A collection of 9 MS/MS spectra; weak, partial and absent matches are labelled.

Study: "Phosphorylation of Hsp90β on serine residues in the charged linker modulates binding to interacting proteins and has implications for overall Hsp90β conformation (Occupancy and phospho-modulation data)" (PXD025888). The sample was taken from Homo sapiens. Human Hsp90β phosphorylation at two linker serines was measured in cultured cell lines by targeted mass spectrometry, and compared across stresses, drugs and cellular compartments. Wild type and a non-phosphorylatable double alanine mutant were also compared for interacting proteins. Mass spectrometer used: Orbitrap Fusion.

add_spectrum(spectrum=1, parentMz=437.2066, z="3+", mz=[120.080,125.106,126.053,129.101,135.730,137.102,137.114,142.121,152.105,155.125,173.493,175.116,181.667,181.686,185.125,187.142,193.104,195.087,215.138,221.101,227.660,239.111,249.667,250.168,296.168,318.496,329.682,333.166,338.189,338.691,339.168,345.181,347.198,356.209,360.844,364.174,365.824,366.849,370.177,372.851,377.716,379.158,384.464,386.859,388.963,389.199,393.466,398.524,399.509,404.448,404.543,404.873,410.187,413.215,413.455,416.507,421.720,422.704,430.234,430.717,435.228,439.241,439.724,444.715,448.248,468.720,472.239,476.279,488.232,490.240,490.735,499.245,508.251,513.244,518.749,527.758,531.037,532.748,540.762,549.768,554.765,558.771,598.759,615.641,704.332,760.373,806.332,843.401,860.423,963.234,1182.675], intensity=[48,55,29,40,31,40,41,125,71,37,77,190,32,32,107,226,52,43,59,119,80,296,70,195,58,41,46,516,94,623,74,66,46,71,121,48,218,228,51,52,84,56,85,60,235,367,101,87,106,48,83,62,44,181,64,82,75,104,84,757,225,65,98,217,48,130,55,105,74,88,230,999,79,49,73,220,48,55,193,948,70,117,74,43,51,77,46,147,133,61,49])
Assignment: LTHT(ph)GERPYR
Estimated probability: 0.98
Modified residues: phosphorylation on T4 | From protein: Zinc finger protein 574 (ZNF574, Q6ZN55) | Position in protein: 543-552 | Order not fixed by the main ion series: H3-T4, G5-E6, P8-Y9
Fragment annotation:
- 175.12: y1 +R
- 435.23: y3 +PY
- 296.17: y4^2+ +R
- 389.20: y6^2+ +GE
- 365.82: y8^3+ +HT(ph)
- 598.76: y9^2+ +T
- 399.51: y9^3+
- 215.14: b2 +LT
- 760.37: y6-NH3
- 860.42: y7-H3PO4
- 430.72: y7-H3PO4^2+
- 499.25: y8-H3PO4^2+
- 549.77: y9-H3PO4^2+
- 187.14: a2
- 404.54: precursor-H3PO4^3+
- 404.87: precursor-H3PO4^3+ isotope

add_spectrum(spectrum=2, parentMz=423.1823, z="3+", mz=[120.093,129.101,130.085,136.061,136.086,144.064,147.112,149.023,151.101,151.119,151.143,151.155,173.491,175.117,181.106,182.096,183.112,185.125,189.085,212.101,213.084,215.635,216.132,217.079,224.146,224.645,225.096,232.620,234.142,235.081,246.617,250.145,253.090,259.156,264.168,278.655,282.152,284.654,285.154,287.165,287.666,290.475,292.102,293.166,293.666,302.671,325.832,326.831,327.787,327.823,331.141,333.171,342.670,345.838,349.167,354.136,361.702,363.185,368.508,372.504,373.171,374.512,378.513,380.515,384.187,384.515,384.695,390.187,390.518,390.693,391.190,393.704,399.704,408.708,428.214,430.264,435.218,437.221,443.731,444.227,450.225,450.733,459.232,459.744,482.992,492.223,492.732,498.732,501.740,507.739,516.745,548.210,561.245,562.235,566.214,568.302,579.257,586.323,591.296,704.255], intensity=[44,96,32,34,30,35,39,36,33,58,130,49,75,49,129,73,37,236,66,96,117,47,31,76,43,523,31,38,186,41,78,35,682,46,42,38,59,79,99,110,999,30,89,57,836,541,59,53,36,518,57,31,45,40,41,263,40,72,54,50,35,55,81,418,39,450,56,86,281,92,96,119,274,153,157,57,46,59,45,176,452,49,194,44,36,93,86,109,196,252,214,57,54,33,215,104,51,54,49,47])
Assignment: HDTPDSS(ph)PR(+10)R(+10)
Estimated probability: 0.90
Not ruled out: HDTPDS(ph)SPR(+10)R(+10) [0.05]
Modified residues: phosphorylation on S7, a heavy SILAC label on R9 and a heavy SILAC label on R10 | From protein: BUD13 homolog (BUD13, Q9BRD0) | Position in protein: 121-130 | Order not fixed by the main ion series: H1-D2, P4-D5, S6-S7, P8-R9
Fragment annotation (top candidate):
- 185.13: y1 +R(+10)
- 224.65: y3^2+ +PR(+10)
- 253.09: b2 +HD
- 354.14: b3 +T
- 566.21: b5 +PD
- 216.13: y3-NH3^2+
- 259.16: y4-H3PO4^2+
- 302.67: y5-H3PO4^2+
- 408.71: y7-H3PO4^2+
- 459.23: y8-H3PO4^2+
- 516.75: y9-H3PO4^2+
- 235.08: b2-H2O
- 225.10: a2
- 390.52: precursor-H3PO4^3+

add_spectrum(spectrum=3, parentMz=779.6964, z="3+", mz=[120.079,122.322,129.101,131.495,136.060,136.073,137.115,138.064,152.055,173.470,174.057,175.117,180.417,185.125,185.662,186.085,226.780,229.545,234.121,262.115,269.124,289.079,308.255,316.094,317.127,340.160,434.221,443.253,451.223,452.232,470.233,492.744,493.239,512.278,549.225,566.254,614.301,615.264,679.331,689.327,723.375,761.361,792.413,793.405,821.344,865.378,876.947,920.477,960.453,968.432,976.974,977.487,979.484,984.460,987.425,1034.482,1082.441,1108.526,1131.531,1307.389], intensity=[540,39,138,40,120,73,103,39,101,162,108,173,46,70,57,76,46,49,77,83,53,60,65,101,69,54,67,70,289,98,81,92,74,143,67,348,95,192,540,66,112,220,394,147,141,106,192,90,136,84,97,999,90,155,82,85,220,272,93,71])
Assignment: KSNIS(ph)PNFNFMGQLLDFER
Estimated probability: 0.95
Modified residues: phosphorylation on S5 | Order not fixed by the main ion series: K1-I4, S5-N7, F8-N9, F17-E18
Fragment annotation:
- 175.12: y1 +R
- 451.22: y3 +FE
- 566.25: y4 +D
- 679.33: y5 +L
- 792.41: y6 +L
- 920.48: y7 +Q
- 977.49: y8 +G
- 1108.53: y9 +M
- 443.25: b4
- 821.34: b7 +S(ph)PN
- 1082.44: b9 +FN
- 615.26: b10^2+ +F
- 549.23: y4-NH3
- 452.23: y7-NH3^2+
- 960.45: y8-NH3
- 512.28: b5-H3PO4
- 723.38: b7-H3PO4
- 984.46: b9-H3PO4
- 492.74: b9-H3PO4^2+
- 1131.53: b10-H3PO4
- 186.09: GQ internal
- 234.12: NF-CO internal
- 262.12: NF internal
- 317.13: MGQ internal
- 120.08: imm(F)
- 493.24: b9-H3PO4^2+ isotope
- 793.41: y6 isotope

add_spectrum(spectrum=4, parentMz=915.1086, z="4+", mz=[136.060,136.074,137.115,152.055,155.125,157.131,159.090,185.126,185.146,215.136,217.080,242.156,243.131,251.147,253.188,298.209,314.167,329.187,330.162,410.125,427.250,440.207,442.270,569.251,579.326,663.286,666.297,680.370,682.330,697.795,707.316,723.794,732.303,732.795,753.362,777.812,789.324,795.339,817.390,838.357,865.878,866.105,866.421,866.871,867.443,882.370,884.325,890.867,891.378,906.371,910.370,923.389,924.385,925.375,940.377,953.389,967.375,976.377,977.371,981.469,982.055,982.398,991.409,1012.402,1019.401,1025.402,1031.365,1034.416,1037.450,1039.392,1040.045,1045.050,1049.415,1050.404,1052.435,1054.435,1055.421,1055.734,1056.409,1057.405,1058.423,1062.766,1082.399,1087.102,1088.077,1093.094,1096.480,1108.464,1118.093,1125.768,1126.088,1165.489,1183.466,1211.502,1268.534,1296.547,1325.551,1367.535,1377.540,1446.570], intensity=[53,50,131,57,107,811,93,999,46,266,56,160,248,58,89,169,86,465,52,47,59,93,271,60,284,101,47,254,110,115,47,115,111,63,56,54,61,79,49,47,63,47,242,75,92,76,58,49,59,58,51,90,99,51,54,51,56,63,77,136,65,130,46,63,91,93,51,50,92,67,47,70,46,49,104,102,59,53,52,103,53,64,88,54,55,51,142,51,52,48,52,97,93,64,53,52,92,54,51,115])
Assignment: IALES(ph)EGR(+10)PEEQMESDNC(cam)S(ph)GGDDDWTHLSSK(+8)
Estimated probability: 0.50
Not ruled out: IALESEGR(+10)PEEQMES(ph)DNC(cam)S(ph)GGDDDWTHLSSK(+8) [0.45]
From protein: Sequestosome-1 (SQSTM1, Q13501) | Position in protein: 314-344
Fragment annotation (top candidate):
- 155.13: y1 +K(+8)
- 242.16: y2 +S
- 329.19: y3 +S
- 442.27: y4 +L
- 579.33: y5 +H
- 680.37: y6 +T
- 981.47: y8 +DW
- 1268.53: y11 +GDD
- 663.29: y12^2+ +G
- 185.13: b2 +IA
- 298.21: b3 +L
- 427.25: b4 +E
- 137.12: y1-H2O
- 697.80: y13-H3PO4^2+
- 777.81: y14-H3PO4^2+
- 682.33: b7-H3PO4
- 1034.42: b18-H3PO4^2+
- 157.13: a2
- 215.14: LE-CO internal
- 217.08: ES internal
- 243.13: LE internal
- 251.15: HL internal
- 314.17: ALE internal
- 410.13: LES(ph) internal
- 159.09: imm(W)

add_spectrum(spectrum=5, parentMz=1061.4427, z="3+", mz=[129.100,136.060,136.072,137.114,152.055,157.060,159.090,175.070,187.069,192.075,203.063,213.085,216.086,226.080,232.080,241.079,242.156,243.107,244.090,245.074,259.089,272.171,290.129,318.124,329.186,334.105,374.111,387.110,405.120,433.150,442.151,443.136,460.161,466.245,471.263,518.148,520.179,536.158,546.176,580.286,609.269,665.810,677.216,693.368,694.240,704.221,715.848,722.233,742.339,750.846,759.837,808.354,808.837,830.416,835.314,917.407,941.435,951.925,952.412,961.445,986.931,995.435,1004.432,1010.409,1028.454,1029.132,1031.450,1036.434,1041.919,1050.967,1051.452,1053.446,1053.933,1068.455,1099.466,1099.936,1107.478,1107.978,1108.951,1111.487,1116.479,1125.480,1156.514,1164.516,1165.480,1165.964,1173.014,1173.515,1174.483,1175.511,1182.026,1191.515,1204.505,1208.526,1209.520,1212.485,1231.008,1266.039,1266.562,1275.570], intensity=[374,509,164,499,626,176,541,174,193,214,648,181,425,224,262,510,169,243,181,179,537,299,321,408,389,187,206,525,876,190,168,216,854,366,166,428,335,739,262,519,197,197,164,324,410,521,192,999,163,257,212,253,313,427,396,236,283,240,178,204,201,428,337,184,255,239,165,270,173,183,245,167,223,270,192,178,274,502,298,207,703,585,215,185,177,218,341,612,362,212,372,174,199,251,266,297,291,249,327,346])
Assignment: SDSDMWINQSSSLDSSTSS(ph)QEHLNHSSK(+8)
Estimated probability: 0.35
Not ruled out: SDSDMWINQSSSLDSSTS(ph)SQEHLNHSSK(+8) [0.20]; SDSDMWINQSSSLDSS(ph)TSSQEHLNHSSK(+8) [0.15]; SDSDMWINQSSSLDS(ph)STSSQEHLNHSSK(+8) [0.15]
From protein: Afadin (AFDN, P55196) | Position in protein: 1300-1327
Fragment annotation (top candidate):
- 242.16: y2 +SK(+8)
- 329.19: y3 +S
- 466.25: y4 +H
- 580.29: y5 +N
- 693.37: y6 +L
- 830.42: y7 +H
- 808.84: y14^2+
- 1174.48: y21^2+
- 203.06: b2 +SD
- 405.12: b4 +SD
- 536.16: b5 +M
- 722.23: b6 +W
- 835.31: b7 +I
- 137.11: y1-H2O
- 759.84: y14-H3PO4^2+
- 917.41: y17-H3PO4^2+
- 1108.95: y20-NH3^2+
- 1165.48: y21-H2O^2+
- 1165.96: y21-NH3^2+
- 1182.03: y22-H3PO4^2+
- 387.11: b4-H2O
- 518.15: b5-H2O
- 704.22: b6-H2O
- 175.07: a2
- 694.24: a6
- 334.11: SDM internal
- 433.15: DMW internal
- 520.18: SDMW internal
- 159.09: imm(W)

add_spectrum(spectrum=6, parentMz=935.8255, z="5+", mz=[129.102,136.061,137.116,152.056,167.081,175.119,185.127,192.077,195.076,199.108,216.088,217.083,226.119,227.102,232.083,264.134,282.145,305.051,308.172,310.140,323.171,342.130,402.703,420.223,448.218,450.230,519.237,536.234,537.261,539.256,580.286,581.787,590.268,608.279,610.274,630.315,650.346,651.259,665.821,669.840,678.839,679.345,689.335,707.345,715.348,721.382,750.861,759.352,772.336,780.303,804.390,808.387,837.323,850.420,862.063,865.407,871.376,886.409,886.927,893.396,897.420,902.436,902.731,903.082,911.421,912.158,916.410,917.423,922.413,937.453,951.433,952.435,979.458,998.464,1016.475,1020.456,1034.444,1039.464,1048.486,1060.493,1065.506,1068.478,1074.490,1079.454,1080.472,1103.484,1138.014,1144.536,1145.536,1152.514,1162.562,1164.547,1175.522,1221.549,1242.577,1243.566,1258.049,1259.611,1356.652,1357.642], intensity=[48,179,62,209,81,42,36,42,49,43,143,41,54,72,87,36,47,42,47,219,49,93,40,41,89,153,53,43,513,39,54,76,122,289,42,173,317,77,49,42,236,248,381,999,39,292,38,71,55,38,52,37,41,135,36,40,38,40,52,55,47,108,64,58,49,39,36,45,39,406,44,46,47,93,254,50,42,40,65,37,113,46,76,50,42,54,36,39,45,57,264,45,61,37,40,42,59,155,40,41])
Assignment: EGGGVHAVPPDPEDEGLEETGSKDKDQPPS(ph)PSPPPQSEALSSTSR
Estimated probability: 0.60
Not ruled out: EGGGVHAVPPDPEDEGLEETGSKDKDQPPSPS(ph)PPPQSEALSSTSR [0.35]
From protein: Vacuolar fusion protein MON1 homolog B (MON1B, Q7L1V2) | Position in protein: 30-74
Fragment annotation (top candidate):
- 175.12: y1 +R
- 450.23: y4 +STS
- 650.35: y6 +LS
- 721.38: y7 +A
- 850.42: y8 +E
- 937.45: y9 +S
- 1065.51: y10 +Q
- 1162.56: y11 +P
- 581.79: y11^2+
- 1259.61: y12 +P
- 630.32: y12^2+
- 1356.65: y13 +P
- 678.84: y13^2+
- 951.43: y18^2+
- 608.28: b7
- 707.35: b8 +V
- 804.39: b9 +P
- 402.70: b9^2+
- 1016.48: b11 +PD
- 1242.58: b13 +PE
- 772.34: b16^2+ +DEG
- 893.40: b18^2+ +LE
- 1080.47: b22^2+
- 1048.49: y10-NH3
- 1145.54: y11-NH3
- 669.84: y13-H2O^2+
- 902.44: y18-H3PO4^2+
- 519.24: b6-H2O
- 590.27: b7-H2O
- 689.34: b8-H2O
- 998.46: b11-H2O
- 580.29: a7
- 679.35: a8
- 185.13: AL internal
- 199.11: PE-CO internal
- 217.08: SE internal
- 226.12: QP internal
- 227.10: PE internal
- 264.13: PSP-H2O internal
- 282.15: PSP internal
- 308.17: VHA internal
- 310.14: PPD internal
- 323.17: QPP internal
- 342.13: DPE internal
- 420.22: PPPQ internal
- 536.23: PPDPE internal
- 610.27: PPQSEA internal
- 651.26: PPDPED internal
- 1243.57: b13 isotope
- 1357.64: y13 isotope

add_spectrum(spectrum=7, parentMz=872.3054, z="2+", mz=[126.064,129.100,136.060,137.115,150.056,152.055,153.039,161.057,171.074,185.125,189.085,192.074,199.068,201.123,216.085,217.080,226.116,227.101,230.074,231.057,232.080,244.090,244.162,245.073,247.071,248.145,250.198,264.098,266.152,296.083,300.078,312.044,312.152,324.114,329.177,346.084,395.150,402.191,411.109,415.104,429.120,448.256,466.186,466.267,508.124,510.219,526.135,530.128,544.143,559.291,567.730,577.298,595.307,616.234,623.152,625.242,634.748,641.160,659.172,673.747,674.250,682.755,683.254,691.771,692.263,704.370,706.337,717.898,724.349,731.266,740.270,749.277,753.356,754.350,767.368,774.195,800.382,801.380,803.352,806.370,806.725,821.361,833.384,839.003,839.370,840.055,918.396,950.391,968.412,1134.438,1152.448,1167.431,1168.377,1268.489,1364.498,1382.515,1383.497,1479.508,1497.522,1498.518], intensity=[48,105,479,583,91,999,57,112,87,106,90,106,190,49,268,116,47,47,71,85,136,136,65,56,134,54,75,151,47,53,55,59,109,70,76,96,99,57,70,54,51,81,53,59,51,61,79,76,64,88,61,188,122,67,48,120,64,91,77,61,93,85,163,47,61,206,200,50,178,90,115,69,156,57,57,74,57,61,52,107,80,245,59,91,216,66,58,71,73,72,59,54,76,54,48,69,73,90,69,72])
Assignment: ESLK(+8)EEDES(ph)DDDNM
Estimated probability: 0.99
Modified residues: a heavy SILAC label on K4 and phosphorylation on S9 | From protein: Proteasome subunit alpha type-3 (PSMA3, P25788) | Position in protein: 242-255 | Order not fixed by the main ion series: E1-S2, L3-K4, S9-D12
Fragment annotation:
- 150.06: y1 +M
- 264.10: y2 +N
- 217.08: b2 +ES
- 466.27: b4 +LK(+8)
- 595.31: b5 +E
- 724.35: b6 +E
- 839.37: b7 +D
- 968.41: b8 +E
- 247.07: y2-NH3
- 199.07: b2-H2O
- 312.15: b3-H2O
- 448.26: b4-H2O
- 577.30: b5-H2O
- 706.34: b6-H2O
- 821.36: b7-H2O
- 1152.45: b10-H3PO4
- 1382.52: b12-H3PO4
- 189.09: a2
- 346.08: DDD internal
- 510.22: K(+8)EED internal
- 1383.50: b12-H3PO4 isotope

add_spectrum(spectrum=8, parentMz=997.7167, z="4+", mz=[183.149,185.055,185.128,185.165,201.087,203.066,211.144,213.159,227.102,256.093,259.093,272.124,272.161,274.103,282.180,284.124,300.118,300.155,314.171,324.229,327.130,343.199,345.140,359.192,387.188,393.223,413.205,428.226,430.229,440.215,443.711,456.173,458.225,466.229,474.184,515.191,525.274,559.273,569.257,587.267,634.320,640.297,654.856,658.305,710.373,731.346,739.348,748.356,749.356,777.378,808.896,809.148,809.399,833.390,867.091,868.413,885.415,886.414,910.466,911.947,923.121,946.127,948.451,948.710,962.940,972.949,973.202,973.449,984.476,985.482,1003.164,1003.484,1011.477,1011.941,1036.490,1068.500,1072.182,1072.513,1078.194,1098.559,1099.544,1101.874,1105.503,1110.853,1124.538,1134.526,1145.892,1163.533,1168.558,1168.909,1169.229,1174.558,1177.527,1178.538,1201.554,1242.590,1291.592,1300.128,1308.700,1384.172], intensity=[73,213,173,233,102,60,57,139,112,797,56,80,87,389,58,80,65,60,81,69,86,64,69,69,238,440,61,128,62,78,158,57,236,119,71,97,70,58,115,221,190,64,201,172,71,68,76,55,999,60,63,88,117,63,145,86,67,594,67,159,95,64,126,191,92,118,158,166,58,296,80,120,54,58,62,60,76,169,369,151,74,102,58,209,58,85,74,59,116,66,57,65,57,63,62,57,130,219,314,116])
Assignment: unassigned

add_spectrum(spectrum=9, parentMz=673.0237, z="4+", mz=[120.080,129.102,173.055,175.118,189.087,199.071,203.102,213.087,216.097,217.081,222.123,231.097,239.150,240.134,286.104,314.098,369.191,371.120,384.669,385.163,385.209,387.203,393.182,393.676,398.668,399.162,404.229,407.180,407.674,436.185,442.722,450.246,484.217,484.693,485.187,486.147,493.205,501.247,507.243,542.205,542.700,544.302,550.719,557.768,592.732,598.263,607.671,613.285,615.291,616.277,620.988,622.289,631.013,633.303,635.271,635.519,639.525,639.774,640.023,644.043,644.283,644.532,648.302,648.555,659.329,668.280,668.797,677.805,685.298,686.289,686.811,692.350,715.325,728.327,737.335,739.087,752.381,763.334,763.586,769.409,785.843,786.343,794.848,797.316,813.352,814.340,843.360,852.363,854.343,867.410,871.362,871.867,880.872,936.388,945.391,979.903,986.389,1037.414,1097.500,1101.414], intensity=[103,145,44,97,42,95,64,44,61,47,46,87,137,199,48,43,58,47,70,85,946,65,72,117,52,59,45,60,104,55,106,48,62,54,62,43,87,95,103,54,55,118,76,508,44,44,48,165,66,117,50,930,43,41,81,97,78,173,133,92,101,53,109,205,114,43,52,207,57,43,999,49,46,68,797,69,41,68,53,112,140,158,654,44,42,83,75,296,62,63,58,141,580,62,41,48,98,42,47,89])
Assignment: QKFNDS(ph)EGDDTEETEDYRQFR
Estimated probability: 0.99
Modified residues: phosphorylation on S6 | From protein: Bcl-2-associated transcription factor 1 (BCLAF1, Q9NYF8) | Position in protein: 392-412 | Order not fixed by the main ion series: K2-F3, N4-D5, Y17-R18, Q19-F20
Fragment annotation:
- 175.12: y1 +R
- 450.25: y3 +QF
- 769.41: y5 +YR
- 385.21: y5^2+
- 442.72: y6^2+ +D
- 507.24: y7^2+ +E
- 557.77: y8^2+ +T
- 622.29: y9^2+ +E
- 686.81: y10^2+ +E
- 737.34: y11^2+ +T
- 794.85: y12^2+ +D
- 852.36: y13^2+ +D
- 880.87: y14^2+ +G
- 945.39: y15^2+ +E
- 854.34: y20^3+
- 404.23: b3 +QKF
- 633.30: b5 +ND
- 752.38: y5-NH3
- 867.41: y6-NH3
- 1097.50: y8-NH3
- 613.29: y9-H2O^2+
- 677.81: y10-H2O^2+
- 728.33: y11-H2O^2+
- 785.84: y12-H2O^2+
- 843.36: y13-H2O^2+
- 871.87: y14-H2O^2+
- 936.39: y15-H2O^2+
- 979.90: y16-H3PO4^2+
- 1037.41: y17-H3PO4^2+
- 239.15: b2-H2O
- 240.13: b2-NH3
- 120.08: b2-H2O^2+
- 387.20: b3-NH3
- 501.25: b4-NH3
- 615.29: b5-H2O
- 616.28: b5-NH3
- 173.06: GD internal
- 189.09: DT-CO internal
- 199.07: DT-H2O internal
- 203.10: TE-CO internal
- 213.09: TE-H2O internal
- 217.08: DT internal
- 231.10: TE internal
- 786.34: y12-H2O^2+ isotope